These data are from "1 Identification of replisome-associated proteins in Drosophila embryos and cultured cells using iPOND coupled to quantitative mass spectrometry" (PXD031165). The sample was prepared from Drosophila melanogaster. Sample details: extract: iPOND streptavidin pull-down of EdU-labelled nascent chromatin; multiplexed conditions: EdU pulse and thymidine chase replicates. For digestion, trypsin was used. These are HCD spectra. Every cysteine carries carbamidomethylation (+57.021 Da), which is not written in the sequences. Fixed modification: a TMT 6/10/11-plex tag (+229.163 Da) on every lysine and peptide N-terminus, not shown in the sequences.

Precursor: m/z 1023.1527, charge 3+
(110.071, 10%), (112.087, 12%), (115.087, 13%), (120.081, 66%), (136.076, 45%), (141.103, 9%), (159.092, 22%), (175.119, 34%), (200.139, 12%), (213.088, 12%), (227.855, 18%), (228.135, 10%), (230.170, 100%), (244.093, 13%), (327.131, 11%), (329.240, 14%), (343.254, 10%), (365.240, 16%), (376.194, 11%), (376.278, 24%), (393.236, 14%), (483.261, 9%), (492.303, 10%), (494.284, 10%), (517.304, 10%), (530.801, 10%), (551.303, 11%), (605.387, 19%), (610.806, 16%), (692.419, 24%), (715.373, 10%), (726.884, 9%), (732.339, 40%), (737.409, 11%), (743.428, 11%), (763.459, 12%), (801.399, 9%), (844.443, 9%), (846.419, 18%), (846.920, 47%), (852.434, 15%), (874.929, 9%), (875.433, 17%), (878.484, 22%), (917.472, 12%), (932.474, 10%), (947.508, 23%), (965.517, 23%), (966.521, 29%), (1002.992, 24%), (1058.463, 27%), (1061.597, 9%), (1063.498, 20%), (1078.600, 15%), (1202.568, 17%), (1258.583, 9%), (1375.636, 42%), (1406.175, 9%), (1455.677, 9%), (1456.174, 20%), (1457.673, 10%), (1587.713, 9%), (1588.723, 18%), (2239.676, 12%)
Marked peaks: 175.119 [y1 +R] | 376.194 [y3 +NS] | 732.339 [y6 +NNQ] | 1058.463 [y9 +PND] | 1375.636 [y12 +GLF] | 1587.713 [y14 +PD] | 1258.583 [y21++] | 393.236 [b1 +Y] | 494.284 [b2 +T] | 551.303 [b3 +G] | 801.399 [b5 +YS] | 1063.498 [b7 +FD] | 846.419 [b12++] | 874.929 [b13++ +G] | 1202.568 [b8-NH3] | 365.240 [a1] | 327.131 [PND internal] | 112.087 [immonium R-NH3] | 120.081 [immonium F] | 136.076 [immonium Y] | 230.170 [tag ion] | 846.920 [b12++ M+1] | 875.433 [b13++ M+1] | 1588.723 [y14 M+1]
What it could be:
1) YTGYSFDRLFPDGLFPNDNNQNSR at M+1	0.90
Mods: only the fixed ones
Chemical formula: C134[13C]4H197N36[15N]O43
Calculated monoisotopic mass: 3065.4471 Da
Backbone bonds with an ion: 12 of 23
Source protein: Stress-activated protein kinase JNK (bsk, P92208)
Stretches of unproven order: Y4-S5, F6-D7, R8-F10, P11-D12, L14-F15, P16-D18, N19-Q21, N22-S23